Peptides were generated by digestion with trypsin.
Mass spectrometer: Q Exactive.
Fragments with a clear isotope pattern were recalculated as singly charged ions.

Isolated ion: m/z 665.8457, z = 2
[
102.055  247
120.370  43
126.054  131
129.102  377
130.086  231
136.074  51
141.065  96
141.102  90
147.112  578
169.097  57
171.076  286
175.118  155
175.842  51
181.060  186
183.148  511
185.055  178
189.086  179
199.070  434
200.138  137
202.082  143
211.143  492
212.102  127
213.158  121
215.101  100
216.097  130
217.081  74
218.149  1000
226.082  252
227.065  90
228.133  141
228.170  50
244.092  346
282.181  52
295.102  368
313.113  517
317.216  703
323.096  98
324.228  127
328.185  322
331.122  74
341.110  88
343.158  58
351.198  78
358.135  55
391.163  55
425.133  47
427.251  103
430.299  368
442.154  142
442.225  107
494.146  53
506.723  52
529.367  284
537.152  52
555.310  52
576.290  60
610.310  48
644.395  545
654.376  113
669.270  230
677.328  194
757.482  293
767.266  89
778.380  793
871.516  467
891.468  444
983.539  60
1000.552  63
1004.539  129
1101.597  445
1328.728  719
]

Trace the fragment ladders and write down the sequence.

The precursor has m/z 665.8457 and charge 2+, which gives a neutral mass of 1329.677 Da.

y series from the C-terminal end, starting value H2O + H+ (19.018):
y1 147.112: +128.094 = K
y2 218.149: +71.037 = A
y3 317.216: +99.067 = V
y4 430.299: +113.083 = L/I
y5 529.367: +99.068 = V
y6 644.395: +115.028 = D
y7 757.482: +113.087 = L/I
y8 871.516: +114.034 = N
y9 1000.552: +129.036 = E
Beyond the last y ion, up to the whole peptide (MH+): 330.13 = a gap, left open

b series, N-terminal end first, starting from the mass of a proton (1.007):
b2 217.081: +216.074 = a gap consistent with D + T, or E + S
b3 331.122: +114.041 = N

What the steps support is <216.074>NENLDVLVAK; they leave the rest open. Leu and Ile weigh the same, so both are written L.

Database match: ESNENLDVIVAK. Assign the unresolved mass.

- ES: calculated 216.075, observed 216.074
Calculated mass 1329.678 Da; observed 1329.677 Da.

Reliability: secure
Labelled peaks:
102.055 → a1
129.102 → y1-H2O
130.086 → y1-NH3
147.112 → y1
189.086 → a2
199.070 → b2-H2O
200.138 → y2-H2O
202.082 → SN internal
213.158 → VI internal
215.101 → DV internal
216.097 → NE-CO internal
217.081 → b2
218.149 → y2
226.082 → NE-H2O internal
228.133 → NL internal
244.092 → NE internal
313.113 → b3-H2O
317.216 → y3
328.185 → LDV internal
331.122 → b3
343.158 → NLD internal
358.135 → NEN internal
427.251 → y8-H2O(2+)
430.299 → y4
442.154 → b4-H2O
442.225 → NLDV internal
529.367 → y5
644.395 → y6
669.270 → b6-H2O
757.482 → y7
871.516 → y8
983.539 → y9-NH3
1000.552 → y9